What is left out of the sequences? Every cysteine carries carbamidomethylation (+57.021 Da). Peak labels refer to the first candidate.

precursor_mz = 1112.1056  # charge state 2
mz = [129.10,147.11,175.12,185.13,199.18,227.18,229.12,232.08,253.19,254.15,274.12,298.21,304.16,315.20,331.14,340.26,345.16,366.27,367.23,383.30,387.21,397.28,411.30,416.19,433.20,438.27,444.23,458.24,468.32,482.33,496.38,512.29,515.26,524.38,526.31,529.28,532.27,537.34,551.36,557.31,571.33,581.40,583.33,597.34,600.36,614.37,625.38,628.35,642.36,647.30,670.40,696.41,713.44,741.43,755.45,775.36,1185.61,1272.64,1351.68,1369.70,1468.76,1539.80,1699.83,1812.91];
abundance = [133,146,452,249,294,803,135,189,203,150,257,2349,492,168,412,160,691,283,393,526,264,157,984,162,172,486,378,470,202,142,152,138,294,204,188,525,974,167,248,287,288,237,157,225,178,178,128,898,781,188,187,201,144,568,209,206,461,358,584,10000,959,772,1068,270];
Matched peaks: y(1) +R 175.12, y(2) +E 304.16, y(3) +E 433.20, y(4) +V 532.27, y(5) +D 647.30, y(6) +Q 775.36, y(10) 1185.61, y(11) +S 1272.64, y(12) +P 1369.70, y(13) +V 1468.76, y(14) +A 1539.80, y(15) +C 1699.83, y(16) +L 1812.91, b(2) +LL 227.18, b(3) +A 298.21, b(4) +L 411.30, b(5) +L 524.38, b(7) +CA 755.45, y(12)-H2O 1351.68, a(2) 199.18, a(4) 383.30, a(5) 496.38, internal-LA 185.13, internal-VE 229.12, internal-CA 232.08, internal-LC 274.12, internal-CAV 331.14, internal-LCA 345.16, internal-LLC 387.21, internal-LCAV 444.23, internal-ALLC 458.24
Top hit: LLALLCAVPSPLTVQDVEER [99%]
Modifications: only the fixed ones
Formula: C98H167N25O31S
Calculated mass: 2222.1981 Da
Bond coverage: 15 of 19
Residues the ladder does not order: P11-V14

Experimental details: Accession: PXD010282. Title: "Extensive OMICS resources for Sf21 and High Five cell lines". The study's record names Spodoptera frugiperda and Trichoplusia ni. Enzyme: trypsin. Peaks come from MaxQuant's processed lists, in which most multiply charged fragments are given as 1+.